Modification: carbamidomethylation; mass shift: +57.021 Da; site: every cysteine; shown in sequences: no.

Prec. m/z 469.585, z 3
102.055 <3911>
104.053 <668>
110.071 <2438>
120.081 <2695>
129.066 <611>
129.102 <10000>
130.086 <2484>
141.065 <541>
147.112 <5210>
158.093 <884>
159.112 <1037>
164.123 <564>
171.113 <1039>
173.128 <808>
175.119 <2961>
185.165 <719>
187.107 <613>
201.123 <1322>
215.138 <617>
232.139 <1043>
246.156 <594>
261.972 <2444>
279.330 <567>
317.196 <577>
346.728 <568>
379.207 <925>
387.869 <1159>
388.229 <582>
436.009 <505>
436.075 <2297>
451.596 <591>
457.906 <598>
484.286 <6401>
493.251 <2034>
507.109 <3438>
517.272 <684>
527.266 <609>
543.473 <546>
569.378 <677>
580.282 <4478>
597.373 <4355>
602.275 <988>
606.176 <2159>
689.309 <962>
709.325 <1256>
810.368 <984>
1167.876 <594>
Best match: RVVELTESNFGR
Match probability: 99%
Bonds covered: 8 of 11
Protein: Calsequestrin (TRIADDRAFT_56011, B3RTQ7)
Position in protein: 48-59
Neutral mass: 1405.733 Da
Assigned peaks:
484.286 → b4
580.282 → y5
597.373 → b5
102.055 → immonium E
175.119 → y1
120.081 → b2-NH3++
493.251 → y4
709.325 → y6
232.139 → y2
810.368 → y7
379.207 → y3
158.093 → y1-NH3
569.378 → a5

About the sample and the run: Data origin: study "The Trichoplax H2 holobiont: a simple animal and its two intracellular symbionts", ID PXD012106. Species sampled: Trichoplax sp. H2. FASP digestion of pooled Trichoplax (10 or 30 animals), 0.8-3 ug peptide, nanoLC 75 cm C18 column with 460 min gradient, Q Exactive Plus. The proteins had been digested by trypsin. Precursor fragmentation: HCD.